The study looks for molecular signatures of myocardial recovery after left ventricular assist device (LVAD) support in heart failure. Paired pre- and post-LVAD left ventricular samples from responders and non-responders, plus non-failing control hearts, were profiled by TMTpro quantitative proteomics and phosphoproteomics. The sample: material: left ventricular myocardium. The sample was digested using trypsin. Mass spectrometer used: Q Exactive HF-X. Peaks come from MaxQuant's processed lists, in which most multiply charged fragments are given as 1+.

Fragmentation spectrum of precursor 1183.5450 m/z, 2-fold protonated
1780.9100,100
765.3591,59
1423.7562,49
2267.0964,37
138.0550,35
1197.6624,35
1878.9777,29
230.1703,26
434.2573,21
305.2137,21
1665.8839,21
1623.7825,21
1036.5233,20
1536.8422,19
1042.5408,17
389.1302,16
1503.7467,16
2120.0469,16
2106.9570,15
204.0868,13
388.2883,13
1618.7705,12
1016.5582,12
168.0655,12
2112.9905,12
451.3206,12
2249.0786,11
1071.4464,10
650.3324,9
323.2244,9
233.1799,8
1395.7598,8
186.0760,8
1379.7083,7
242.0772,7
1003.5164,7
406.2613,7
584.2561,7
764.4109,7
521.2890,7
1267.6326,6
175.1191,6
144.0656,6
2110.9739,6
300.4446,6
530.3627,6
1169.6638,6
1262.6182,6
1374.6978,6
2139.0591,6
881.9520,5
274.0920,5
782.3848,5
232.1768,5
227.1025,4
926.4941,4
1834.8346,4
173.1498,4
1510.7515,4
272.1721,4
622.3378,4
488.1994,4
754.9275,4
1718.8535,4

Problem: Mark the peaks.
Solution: 434.2573: b_1 | 521.2890: b_2 | 650.3324: b_3 | 765.3591: b_4 | 1197.6624: b_5 | 1423.7562: b_7 | 1536.8422: b_8 | 1665.8839: b_9 | 1780.9100: b_10 | 389.1302: y_4-H3PO4 | 488.1994: y_5-H3PO4 | 1071.4464: y_10-H3PO4 | 1503.7467: y_11-H3PO4 | 1618.7705: y_12-H3PO4 | 881.9520: b_10-H2O++ | 1003.5164: b_13-H3PO4++ | 406.2613: a_1 | 622.3378: a_3 | 1169.6638: a_5 | 1395.7598: a_7 | 227.1025: int(PE) | 530.3627: int(K[+304.2071]P) | 584.2561: int(PEIED) | 764.4109: int(SEDK[+304.2071]) | 305.2137: intact tag

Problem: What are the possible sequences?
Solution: [+304.2071]-ESEDK[+304.2071]PEIEDVGS[+79.9663]DE
ID confidence: 0.99

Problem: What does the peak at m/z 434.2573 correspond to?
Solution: Ion b_1 is the peak at m/z 434.2573: the first residue (E), charge 1+.